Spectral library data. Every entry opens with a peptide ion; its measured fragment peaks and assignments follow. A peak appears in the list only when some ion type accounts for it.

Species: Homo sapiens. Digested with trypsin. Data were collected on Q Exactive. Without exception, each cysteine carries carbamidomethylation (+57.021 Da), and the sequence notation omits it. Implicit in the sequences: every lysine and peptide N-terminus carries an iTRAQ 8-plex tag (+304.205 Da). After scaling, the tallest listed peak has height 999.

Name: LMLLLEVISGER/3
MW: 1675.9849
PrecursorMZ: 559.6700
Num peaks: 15
102.055 99 imm. E
175.120 260 y1
361.184 263 y3
418.293 749 b1
448.215 632 y4
549.334 999 b2
561.302 566 y5
660.364 397 y6
662.416 952 b3
775.503 580 b4
789.409 340 y7
888.586 107 b5
902.487 170 y8
1015.582 137 y9
1017.622 140 b6
Estimated confidence: 99%

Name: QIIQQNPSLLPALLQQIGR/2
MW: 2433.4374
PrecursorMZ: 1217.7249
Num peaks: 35
101.071 33 imm. Q
141.102 71 int(PA-CO)
158.092 36 y1-NH3
167.081 24 int(PS-H2O)
169.097 30 int(PA)
175.119 160 y1
185.093 24 int(PS)
211.145 39 int(LP)
232.141 85 y2
257.124 26 int(QQ)
282.182 54 int(LPA)
305.209 259 cleaved tag
345.223 26 y3
405.275 103 a1
433.268 999 b1
518.359 175 a2
546.352 521 b2
601.342 34 y5
631.438 36 a3
651.378 30 int(PALLQQ)
659.437 305 b3
714.422 90 y6
787.495 165 b4
915.550 115 b5
978.563 35 y9-NH3
995.602 376 y9
1029.595 175 b6
1108.676 63 y10
1308.779 24 y12
1405.851 287 y13
1519.887 100 y14
1647.947 72 y15
1758.976 24 y16-NH3
1776.016 109 y16
1889.084 74 y17
Estimated confidence: 99%

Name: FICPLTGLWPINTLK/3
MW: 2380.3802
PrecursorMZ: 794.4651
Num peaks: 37
133.043 71 imm. C(cam)
159.092 999 imm. W
183.149 494 int(PL-CO)
211.144 188 int(PL)
216.097 45 int(NT)
228.134 27 int(IN)
294.181 138 int(PLT-H2O)
305.210 122 cleaved tag
312.191 36 int(PLT)
325.188 131 int(PIN)
424.285 49 a1
426.234 52 int(PINT)
451.316 478 y1
452.274 318 b1
486.807 36 y6-NH3 2+
495.318 49 y6 2+
537.368 45 a2
564.401 210 y2
565.359 270 b2
665.447 126 y3
697.392 95 a3
725.392 482 b3
761.475 40 y4-H2O
762.459 53 y4-NH3
779.490 226 y4
892.579 51 y5
907.530 29 a5
935.531 91 b5
971.608 36 y6-H2O
972.602 47 y6-NH3
989.625 291 y6
1036.574 38 b6
1075.594 51 b7-H2O
1093.600 207 b7
1175.698 27 y7
1206.682 188 b8
1392.746 26 b9
Estimated confidence: 99%

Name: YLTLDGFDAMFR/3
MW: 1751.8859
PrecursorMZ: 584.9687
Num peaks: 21
104.053 130 imm. M
112.087 95 imm. R-NH3
136.076 313 imm. Y
158.092 303 y1-NH3
175.119 767 y1
305.161 241 y2-NH3
305.210 330 cleaved tag
320.125 91 int(DGF)
322.188 127 y2
440.278 222 a1
453.225 116 y3
468.273 999 b1
524.265 674 y4
553.363 120 a2
581.358 415 b2
639.290 378 y5
664.394 493 b3-H2O
682.406 193 b3
786.364 111 y6
843.381 343 y7
958.408 271 y8
Estimated confidence: 99%

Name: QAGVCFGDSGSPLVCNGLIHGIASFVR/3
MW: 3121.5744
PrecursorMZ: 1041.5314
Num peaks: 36
110.071 634 imm. H
133.043 172 imm. C(cam)
175.119 428 y1
280.166 186 int(SPL-H2O)
285.155 78 int(NGL)
298.175 129 int(SPL)
305.211 258 cleaved tag
310.211 122 int(PLV)
332.102 133 int(CNG)
421.256 112 y3
433.268 824 b1
443.748 366 y8 2+
480.157 105 int(CFGD)
504.304 327 b2
508.282 117 y4
561.328 293 b3
579.325 339 y5
585.342 96 y11 2+
632.398 130 a4
660.394 620 b4
692.411 203 y6
722.382 63 y13 2+
749.430 999 y7
802.417 141 b5-H2O
820.422 370 b5
886.487 897 y8
967.487 192 b6
999.573 416 y9
1024.521 101 b7
1139.540 226 b8
1169.676 276 y11
1283.721 111 y12
1352.610 159 b11-H2O
1370.626 217 b11
1443.752 283 y13
1444.754 290 y13 13C
Estimated confidence: 99%

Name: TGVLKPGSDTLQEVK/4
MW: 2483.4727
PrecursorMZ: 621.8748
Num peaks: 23
101.071 110 imm. Q
102.055 78 imm. E
242.113 59 int(PGS)
305.209 293 cleaved tag
357.140 159 int(PGSD)
395.240 69 y4-H2O 2+
406.255 69 b1
451.315 999 y1
458.184 42 int(PGSDT)
463.278 109 b2
534.354 85 a3
550.383 274 y2
554.368 834 b5 2+
562.347 233 b3
571.273 49 int(PGSDTL)
661.420 60 y3-H2O
675.432 144 b4
679.426 147 y3
732.434 143 b9 2+
773.956 84 b10-H2O 2+
782.962 87 b10 2+
790.458 75 y4-NH3
807.491 51 y4
Estimated confidence: 99%